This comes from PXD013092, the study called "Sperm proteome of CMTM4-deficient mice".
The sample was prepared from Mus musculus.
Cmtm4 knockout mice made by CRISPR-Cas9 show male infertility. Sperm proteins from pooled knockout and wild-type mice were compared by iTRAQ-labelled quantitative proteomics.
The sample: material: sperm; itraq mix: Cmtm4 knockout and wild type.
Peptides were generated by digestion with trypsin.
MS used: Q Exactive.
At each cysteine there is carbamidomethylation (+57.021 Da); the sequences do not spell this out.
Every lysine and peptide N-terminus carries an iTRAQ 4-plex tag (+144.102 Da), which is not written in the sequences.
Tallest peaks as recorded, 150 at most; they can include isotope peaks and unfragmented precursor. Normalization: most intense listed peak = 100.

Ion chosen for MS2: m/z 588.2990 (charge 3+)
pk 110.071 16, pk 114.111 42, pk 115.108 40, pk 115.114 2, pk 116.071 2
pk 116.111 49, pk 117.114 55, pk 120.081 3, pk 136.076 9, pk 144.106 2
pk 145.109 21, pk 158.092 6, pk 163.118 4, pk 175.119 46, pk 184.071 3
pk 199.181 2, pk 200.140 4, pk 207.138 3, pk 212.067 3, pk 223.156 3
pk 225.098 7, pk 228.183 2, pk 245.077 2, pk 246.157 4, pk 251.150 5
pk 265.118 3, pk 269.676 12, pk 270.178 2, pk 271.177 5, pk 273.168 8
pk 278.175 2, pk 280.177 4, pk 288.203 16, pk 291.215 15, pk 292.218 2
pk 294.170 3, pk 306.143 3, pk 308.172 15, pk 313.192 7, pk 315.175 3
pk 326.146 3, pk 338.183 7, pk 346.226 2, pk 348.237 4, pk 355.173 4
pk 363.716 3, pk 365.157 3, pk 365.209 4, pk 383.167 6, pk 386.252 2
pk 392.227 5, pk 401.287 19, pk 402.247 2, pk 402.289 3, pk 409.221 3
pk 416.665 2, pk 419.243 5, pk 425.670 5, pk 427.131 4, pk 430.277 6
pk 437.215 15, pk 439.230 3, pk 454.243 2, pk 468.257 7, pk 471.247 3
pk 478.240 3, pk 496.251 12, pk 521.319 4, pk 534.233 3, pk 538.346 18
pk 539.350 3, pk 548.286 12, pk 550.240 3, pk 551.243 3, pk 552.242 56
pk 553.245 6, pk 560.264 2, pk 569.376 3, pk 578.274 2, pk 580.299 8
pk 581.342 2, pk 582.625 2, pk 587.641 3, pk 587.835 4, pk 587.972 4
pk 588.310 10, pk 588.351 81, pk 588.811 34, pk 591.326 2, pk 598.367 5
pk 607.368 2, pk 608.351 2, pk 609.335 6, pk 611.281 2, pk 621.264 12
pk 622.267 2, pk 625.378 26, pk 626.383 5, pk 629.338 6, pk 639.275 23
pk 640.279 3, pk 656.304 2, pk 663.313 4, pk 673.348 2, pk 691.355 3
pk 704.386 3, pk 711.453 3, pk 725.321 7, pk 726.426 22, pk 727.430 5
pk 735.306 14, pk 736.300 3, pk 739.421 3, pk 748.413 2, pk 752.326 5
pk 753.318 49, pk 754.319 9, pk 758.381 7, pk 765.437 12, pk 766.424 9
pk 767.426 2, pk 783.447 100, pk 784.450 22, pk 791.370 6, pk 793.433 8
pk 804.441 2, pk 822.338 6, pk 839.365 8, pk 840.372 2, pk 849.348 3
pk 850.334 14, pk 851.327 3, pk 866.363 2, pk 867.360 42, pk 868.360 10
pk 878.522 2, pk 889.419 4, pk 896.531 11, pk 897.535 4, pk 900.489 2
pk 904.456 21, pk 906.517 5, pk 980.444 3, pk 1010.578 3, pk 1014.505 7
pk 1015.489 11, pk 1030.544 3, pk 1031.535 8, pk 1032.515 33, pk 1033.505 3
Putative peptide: YEDSNNLGTSHLLR [99%]
Precursor mass error: -0.9 ppm; Intensity explained: 66%; Backbone bonds with an ion: 13 of 13; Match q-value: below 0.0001; From protein: Cytochrome b-c1 complex subunit 2, mitochondrial (Uqcrc2, Q9DB77); Organism: Mus musculus
Explained peaks: {"110.071": "imm H", "114.111": "tag reporter", "115.108": "tag reporter", "115.114": "tag reporter", "116.111": "tag reporter", "117.114": "tag reporter", "136.076": "imm Y", "145.109": "tag ion", "158.092": "y1-NH3", "175.119": "y1", "223.156": "int HL-CO", "225.098": "int SH", "245.077": "int ED", "251.150": "int HL", "269.676": "y4++", "270.178": "y4++ iso1", "271.177": "y2-NH3", "280.177": "a1", "288.203": "y2", "308.172": "b1", "313.192": "y5++", "326.146": "int TSH", "338.183": "int SHL", "363.716": "y6++", "383.167": "int GTSH", "392.227": "y7++", "401.287": "y3", "402.289": "y3 iso1", "409.221": "a2", "437.215": "b2", "439.230": "int TSHL", "521.319": "y4-NH3", "534.233": "b3-H2O", "538.346": "y4", "539.350": "y4 iso1", "552.242": "b3", "553.245": "b3 iso1", "582.625": "precursor-NH3+++", "607.368": "y5-H2O", "608.351": "y5-NH3", "611.281": "a4", "621.264": "b4-H2O", "622.267": "b4-H2O iso1", "625.378": "y5", "626.383": "y5 iso1", "639.275": "b4", "640.279": "b4 iso1", "725.321": "a5", "726.426": "y6", "727.430": "y6 iso1", "735.306": "b5-H2O", "753.318": "b5", "754.319": "b5 iso1", "765.437": "y7-H2O", "766.424": "y7-NH3", "767.426": "y7-NH3 iso1", "783.447": "y7", "784.450": "y7 iso1", "839.365": "a6", "840.372": "a6 iso1", "849.348": "b6-H2O", "850.334": "b6-NH3", "867.360": "b6", "868.360": "b6 iso1", "878.522": "y8-H2O", "896.531": "y8", "897.535": "y8 iso1", "980.444": "b7", "1010.578": "y9"}